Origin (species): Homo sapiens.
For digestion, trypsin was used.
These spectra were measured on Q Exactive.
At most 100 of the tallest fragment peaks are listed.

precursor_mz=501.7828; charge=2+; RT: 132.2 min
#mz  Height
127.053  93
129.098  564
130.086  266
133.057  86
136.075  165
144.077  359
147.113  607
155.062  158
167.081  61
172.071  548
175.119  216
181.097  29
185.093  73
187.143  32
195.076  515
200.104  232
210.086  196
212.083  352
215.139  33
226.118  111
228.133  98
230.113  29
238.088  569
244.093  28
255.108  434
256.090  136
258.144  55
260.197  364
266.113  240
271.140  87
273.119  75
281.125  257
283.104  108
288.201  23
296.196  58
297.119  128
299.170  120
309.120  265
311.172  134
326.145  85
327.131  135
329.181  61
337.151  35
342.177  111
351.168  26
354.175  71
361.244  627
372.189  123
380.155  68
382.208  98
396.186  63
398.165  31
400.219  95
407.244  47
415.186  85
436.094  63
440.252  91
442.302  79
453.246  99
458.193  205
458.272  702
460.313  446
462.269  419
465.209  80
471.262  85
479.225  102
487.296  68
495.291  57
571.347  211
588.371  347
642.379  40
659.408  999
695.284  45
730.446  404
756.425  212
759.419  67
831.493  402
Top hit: [Carbamyl]-QTAAQVTLK
How sure: 0.90
Also possible: none found
Modified residues: carbamylation on the N-terminus | Molecular formula: C42H75N13O15 | Theoretical neutral mass: 1001.5506 Da | Intensity explained: 51% | Bonds covered: 8 of 8 | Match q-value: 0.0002 | Protein: Core histone macro-H2A.2 (MACROH2A2, Q9P0M6) | Organism: Homo sapiens | Measured neutral mass: 1001.551 Da
Explained peaks: 130.086: y1-NH3, 144.077: a1, 147.113: y1, 172.071: b1, 187.143: internal-TL-CO, 200.104: internal-AQ, 215.139: internal-TL, 228.133: internal-QV, 255.108: b2-H2O, 256.090: b2-NH3, 260.197: y2, 271.140: internal-AAQ, 273.119: b2, 299.170: internal-AQV, 311.172: internal-QVT-H2O, 326.145: b3-H2O, 327.131: b3-NH3, 329.181: internal-QVT, 361.244: y3, 372.189: internal-TAAQ, 398.165: b4-NH3, 400.219: internal-AQVT, 407.244: y8-H2O++, 442.302: y4-H2O, 460.313: y4, 571.347: y5-NH3, 588.371: y5, 642.379: y6-NH3, 659.408: y6, 730.446: y7, 831.493: y8